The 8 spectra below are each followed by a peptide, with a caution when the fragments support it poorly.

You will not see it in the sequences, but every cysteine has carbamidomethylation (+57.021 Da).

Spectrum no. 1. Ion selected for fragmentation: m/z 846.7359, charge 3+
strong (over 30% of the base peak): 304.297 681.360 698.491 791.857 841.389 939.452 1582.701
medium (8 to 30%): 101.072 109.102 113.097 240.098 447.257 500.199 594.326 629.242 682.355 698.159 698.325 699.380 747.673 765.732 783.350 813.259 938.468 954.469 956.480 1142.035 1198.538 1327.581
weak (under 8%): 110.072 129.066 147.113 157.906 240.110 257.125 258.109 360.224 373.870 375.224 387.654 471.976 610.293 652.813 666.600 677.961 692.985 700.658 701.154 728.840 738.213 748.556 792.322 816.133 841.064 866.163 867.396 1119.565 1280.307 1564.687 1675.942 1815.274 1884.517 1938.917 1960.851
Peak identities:
147.113 y1 +K
360.224 y4 +GGV
447.257 y5 +S
594.326 y6 +F
681.360 y7 +S
841.389 y8 +C
954.469 y9 +I
1198.538 y11 +DE
1327.581 y12 +E
1582.701 y15 +PGT
791.857 y15 2+
1564.687 y15-H2O
783.350 y15-NH3 2+
841.064 p-NH3 3+
240.098 internal QE-H2O
258.109 internal QE
500.199 internal PGTED
629.242 internal PGTEDE
101.072 Imm-Q
Ranked matches:
- DQ(+0.98)VKVKQEPGTEDEICSFSGGVK: 50%
- DQVKVKQ(+0.98)EPGTEDEICSFSGGVK: 20%
- DQVKVKQEPGTEDEICSFSGGVK via the M+1 peak: 15%
Protein's organism: Homo sapiens

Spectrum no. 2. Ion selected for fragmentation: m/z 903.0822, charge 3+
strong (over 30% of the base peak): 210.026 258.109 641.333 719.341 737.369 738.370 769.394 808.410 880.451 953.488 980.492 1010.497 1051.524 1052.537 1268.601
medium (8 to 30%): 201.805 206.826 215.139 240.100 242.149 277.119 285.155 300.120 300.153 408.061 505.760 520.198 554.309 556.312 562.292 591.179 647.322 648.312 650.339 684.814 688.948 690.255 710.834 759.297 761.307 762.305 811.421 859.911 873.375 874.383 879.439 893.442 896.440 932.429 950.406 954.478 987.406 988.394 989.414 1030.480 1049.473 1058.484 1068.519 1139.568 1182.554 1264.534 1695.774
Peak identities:
650.339 y6
737.369 y7 +S
808.410 y8 +A
879.439 y9 +A
980.492 y10 +T
1051.524 y11 +A
1182.554 y12 +M
1268.601 y23 2+
300.153 internal ALD
Ranked matches:
- (+43.01)-KLCYVALDFENEMATAASSSSLEK: 90%
Precursor error: -9.9 ppm

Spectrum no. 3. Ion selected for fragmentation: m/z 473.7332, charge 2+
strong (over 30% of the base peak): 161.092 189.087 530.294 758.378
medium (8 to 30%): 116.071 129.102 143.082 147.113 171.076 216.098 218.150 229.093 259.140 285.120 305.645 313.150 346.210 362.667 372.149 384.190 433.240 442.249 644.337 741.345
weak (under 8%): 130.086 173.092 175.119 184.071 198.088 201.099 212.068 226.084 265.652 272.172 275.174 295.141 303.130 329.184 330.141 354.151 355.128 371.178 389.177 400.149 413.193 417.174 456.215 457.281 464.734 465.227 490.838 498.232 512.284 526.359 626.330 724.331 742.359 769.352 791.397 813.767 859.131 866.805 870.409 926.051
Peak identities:
147.113 y1 +K
218.150 y2 +A
346.210 y3 +Q
433.240 y4 +S
530.294 y5 +P
265.652 y5 2+
644.337 y6 +N
758.378 y7 +N
189.087 b2 +ST
303.130 b3 +N
417.174 b4 +N
129.102 y1-H2O
130.086 y1-NH3
329.184 y3-NH3
512.284 y5-H2O
626.330 y6-H2O
741.345 y7-NH3
371.178 y7-NH3 2+
171.076 b2-H2O
285.120 b3-H2O
400.149 b4-NH3
161.092 a2
389.177 a4
464.734 p-H2O 2+
198.088 internal TN-H2O
201.099 internal NN-CO
216.098 internal TN
229.093 internal NN
295.141 internal PSQ-H2O
313.150 internal PSQ
330.141 internal TNN
384.190 internal PSQA
Ranked matches:
- STNNPSQAK: 99%
Precursor error: +0.3 ppm
Protein's organism: Homo sapiens

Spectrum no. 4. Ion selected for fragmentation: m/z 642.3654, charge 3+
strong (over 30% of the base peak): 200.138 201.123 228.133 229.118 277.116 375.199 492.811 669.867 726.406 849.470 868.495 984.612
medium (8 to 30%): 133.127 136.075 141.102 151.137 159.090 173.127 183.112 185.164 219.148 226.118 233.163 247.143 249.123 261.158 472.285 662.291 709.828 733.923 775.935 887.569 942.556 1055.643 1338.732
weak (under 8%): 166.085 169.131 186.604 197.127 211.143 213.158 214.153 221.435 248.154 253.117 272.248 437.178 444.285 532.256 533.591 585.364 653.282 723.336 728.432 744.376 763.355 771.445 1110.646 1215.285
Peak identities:
472.285 y4
585.364 y5 +I
771.445 y6 +W
868.495 y7 +P
1110.646 y9 +NK
1338.732 y12 +GNG
669.867 y12 2+
726.406 y13 2+ +I
775.935 y14 2+ +V
849.470 y15 2+ +F
228.133 b2 +NI
375.199 b3 +F
200.138 a2
173.127 internal IS-CO
183.112 internal IS-H2O
185.164 internal VI-CO
201.123 internal IS
211.143 internal LP
213.158 internal VI
219.148 internal FV-CO
233.163 internal IF-CO
247.143 internal FV
261.158 internal IF
159.090 Imm-W
Ranked matches:
- NIFVIGNGNKPWISLPR: 99%
Precursor error: +3.1 ppm

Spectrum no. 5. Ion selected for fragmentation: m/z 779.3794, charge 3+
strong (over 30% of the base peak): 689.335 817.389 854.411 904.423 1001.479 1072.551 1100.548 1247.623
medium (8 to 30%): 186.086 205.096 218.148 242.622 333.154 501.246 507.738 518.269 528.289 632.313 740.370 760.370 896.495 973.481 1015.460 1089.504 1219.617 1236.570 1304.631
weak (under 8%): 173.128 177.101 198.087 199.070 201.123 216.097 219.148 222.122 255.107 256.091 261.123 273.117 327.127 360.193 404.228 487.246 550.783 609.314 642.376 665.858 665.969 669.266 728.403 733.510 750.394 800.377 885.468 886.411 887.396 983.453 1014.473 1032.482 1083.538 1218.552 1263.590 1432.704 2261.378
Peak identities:
218.148 y2 +AK
404.228 y3 +W
518.269 y4 +N
632.313 y5 +N
689.335 y6 +G
760.370 y7 +A
817.389 y8 +G
904.423 y9 +S
1032.482 y10 +Q
1089.504 y11 +G
1236.570 y12 +F
528.289 b4
740.370 b6 +PD
854.411 b7 +N
1001.479 b8 +F
501.246 b8 2+
1100.548 b9 +V
550.783 b9 2+
1247.623 b10 +F
1304.631 b11 +G
1432.704 b12 +Q
201.123 y2-NH3
886.411 y9-H2O
887.396 y9-NH3
1014.473 y10-H2O
1015.460 y10-NH3
507.738 y10-H2O 2+
1218.552 y12-H2O
973.481 a8
1072.551 a9
1219.617 a10
177.101 internal FG-CO
186.086 internal GQ
198.087 internal QS-H2O
205.096 internal FG
216.097 internal QS
255.107 internal GQS-H2O
273.117 internal GQS
327.127 internal PDN
333.154 internal FGQ
Ranked matches:
- (-17.03)-QIFRPDNFVFGQSGAGNNWAK: 99%
Precursor error: +1.3 ppm

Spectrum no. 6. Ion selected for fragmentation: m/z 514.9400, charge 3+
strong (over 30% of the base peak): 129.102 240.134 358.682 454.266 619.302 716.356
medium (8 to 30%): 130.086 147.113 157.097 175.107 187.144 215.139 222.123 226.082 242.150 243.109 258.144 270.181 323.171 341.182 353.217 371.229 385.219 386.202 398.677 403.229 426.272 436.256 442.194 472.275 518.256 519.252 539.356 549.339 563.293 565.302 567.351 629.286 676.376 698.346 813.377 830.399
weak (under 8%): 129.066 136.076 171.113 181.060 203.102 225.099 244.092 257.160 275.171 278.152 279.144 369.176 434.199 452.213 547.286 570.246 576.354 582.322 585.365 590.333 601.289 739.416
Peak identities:
147.113 y1 +K
275.171 y2 +Q
403.229 y3 +Q
518.256 y4 +D
619.302 y5 +T
716.356 y6 +P
358.682 y6 2+
830.399 y7 +N
258.144 b2 +EK
472.275 b4 +TI
585.365 b5 +I
129.102 y1-H2O
130.086 y1-NH3
257.160 y2-H2O
385.219 y3-H2O
386.202 y3-NH3
601.289 y5-H2O
698.346 y6-H2O
813.377 y7-NH3
240.134 b2-H2O
341.182 b3-H2O
454.266 b4-H2O
567.351 b5-H2O
187.144 internal TI-CO
215.139 internal TI
242.150 internal IQ
243.109 internal QN
244.092 internal DQ
442.194 internal PTDQ
Ranked matches:
- EKTIIQNPTDQQK: 98%
Precursor error: -4.4 ppm
Protein's organism: Homo sapiens

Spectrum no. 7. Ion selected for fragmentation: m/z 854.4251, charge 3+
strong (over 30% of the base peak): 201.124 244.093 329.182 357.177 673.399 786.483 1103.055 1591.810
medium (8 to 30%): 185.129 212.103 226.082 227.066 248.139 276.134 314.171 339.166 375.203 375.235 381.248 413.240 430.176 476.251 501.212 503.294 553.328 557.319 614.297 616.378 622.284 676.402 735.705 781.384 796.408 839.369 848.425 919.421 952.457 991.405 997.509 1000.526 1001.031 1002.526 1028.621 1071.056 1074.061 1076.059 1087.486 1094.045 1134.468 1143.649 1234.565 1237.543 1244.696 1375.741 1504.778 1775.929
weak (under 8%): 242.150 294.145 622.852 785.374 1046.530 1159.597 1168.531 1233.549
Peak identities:
1028.621 y9
1143.649 y10 +D
1244.696 y11 +T
622.852 y11 2+
1375.741 y12 +M
1504.778 y13 +E
1591.810 y14 +S
796.408 y14 2+
1775.929 y16 +AI
997.509 y18 2+ +AM(+15.99)
1103.055 y20 2+ +PN
735.705 y20 3+
1159.597 y21 2+ +L
244.093 b2 +QD
357.177 b3 +L
1071.056 y20-CH4SO 2+
1094.045 y20-H2O 2+
226.082 b2-H2O
227.066 b2-NH3
339.166 b3-H2O
622.284 b6-NH3
839.369 b8-H2O
952.457 b9-H2O
1168.531 b11-H2O
329.182 a3
848.425 p-H2O 3+
185.129 internal AI
201.124 internal IS
212.103 internal PN
242.150 internal LQ
430.176 internal PNAM(+15.99)
501.212 internal PNAM(+15.99)A
614.297 internal PNAM(+15.99)AI
Ranked matches:
- QDLPNAM(+15.99)AISEMTDKLGLQSLRN: 90%
Precursor error: -3.5 ppm
Protein's organism: Homo sapiens

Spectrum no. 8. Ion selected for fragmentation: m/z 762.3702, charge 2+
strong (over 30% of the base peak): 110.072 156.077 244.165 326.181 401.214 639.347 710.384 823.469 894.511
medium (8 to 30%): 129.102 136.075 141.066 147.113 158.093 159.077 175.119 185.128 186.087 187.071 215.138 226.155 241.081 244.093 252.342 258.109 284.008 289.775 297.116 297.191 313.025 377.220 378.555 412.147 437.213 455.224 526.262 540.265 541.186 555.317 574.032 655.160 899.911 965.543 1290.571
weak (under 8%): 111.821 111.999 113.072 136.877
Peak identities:
156.077 y1 +H
326.181 y3 +GL
455.224 y4 +E
526.262 y5 +A
639.347 y6 +L
710.384 y7 +A
823.469 y8 +L
894.511 y9 +A
965.543 y10 +A
187.071 b2 +N(+0.98)A
244.093 b3 +G
437.213 y4-H2O
412.147 b5-H2O
541.186 b6-H2O
159.077 a2
185.128 internal AL
186.087 internal AGG
258.109 internal AEG
110.072 Imm-H
Ranked matches:
- N(+0.98)AGGEEAALALAEGLH: 99%
Precursor error: -0.3 ppm
Protein's organism: Homo sapiens

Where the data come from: The specimen is from Homo sapiens. MS/MS fragmentation: HCD.